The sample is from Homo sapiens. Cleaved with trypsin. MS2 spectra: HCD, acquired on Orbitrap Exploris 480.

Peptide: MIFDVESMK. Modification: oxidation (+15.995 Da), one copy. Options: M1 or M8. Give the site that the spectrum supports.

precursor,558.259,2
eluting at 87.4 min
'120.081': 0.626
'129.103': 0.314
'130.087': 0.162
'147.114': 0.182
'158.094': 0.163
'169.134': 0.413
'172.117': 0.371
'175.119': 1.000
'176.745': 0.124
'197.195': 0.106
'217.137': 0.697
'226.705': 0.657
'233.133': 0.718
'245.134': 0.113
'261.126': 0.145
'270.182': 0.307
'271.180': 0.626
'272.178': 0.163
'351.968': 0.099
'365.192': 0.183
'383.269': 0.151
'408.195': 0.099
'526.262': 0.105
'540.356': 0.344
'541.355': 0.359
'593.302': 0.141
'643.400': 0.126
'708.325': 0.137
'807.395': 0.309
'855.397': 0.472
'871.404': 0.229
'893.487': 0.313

The modification is placed on M1, which gives M(ox)IFDVESMK. What is seen for b2 at 261.126, y3 at 365.192 and y7 at 855.397 fits M1 and does not fit M8.

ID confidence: 0.99
Fragment ions:
147.114 → y1
365.192 → y3
593.302 → y5
708.325 → y6
855.397 → y7
261.126 → b2
408.195 → b3
129.103 → y1-H2O
130.087 → y1-NH3
233.133 → a2
526.262 → precursor-CH4SO++
120.081 → Imm-F